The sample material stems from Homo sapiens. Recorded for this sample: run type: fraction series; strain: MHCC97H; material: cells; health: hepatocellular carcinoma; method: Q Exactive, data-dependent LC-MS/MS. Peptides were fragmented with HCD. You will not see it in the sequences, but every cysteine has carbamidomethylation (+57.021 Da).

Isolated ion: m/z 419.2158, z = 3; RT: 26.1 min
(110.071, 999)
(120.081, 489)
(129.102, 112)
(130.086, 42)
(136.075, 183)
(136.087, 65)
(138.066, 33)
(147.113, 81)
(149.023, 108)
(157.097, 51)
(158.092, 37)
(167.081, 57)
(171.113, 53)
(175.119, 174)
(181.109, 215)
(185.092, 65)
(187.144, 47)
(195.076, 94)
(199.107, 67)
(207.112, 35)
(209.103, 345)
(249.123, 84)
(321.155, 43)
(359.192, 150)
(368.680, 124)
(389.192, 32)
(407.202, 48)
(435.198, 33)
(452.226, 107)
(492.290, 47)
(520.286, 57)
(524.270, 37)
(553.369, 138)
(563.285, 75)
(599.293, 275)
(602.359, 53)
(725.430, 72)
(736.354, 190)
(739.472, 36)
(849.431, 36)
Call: HAPTIHFNYR
How sure: 99%
Calculated mass: 1254.6258 Da; Precursor mass error: -0.2 ppm; Explained intensity: 72%; Bond coverage: 6 of 9; Taxon: Homo sapiens; Measured neutral mass: 1254.626 Da
Fragment ions: 110.071: immonium H, 120.081: immonium F, 136.075: immonium Y, 158.092: y1-NH3, 171.113: int(PT-CO), 175.119: y1, 181.109: a2, 199.107: int(PT), 209.103: b2, 321.155: y2-NH3, 368.680: y5^2, 389.192: b4-H2O, 407.202: b4, 435.198: y3-NH3, 452.226: y3, 492.290: a5, 520.286: b5, 524.270: y8^2, 599.293: y4, 736.354: y5, 849.431: y6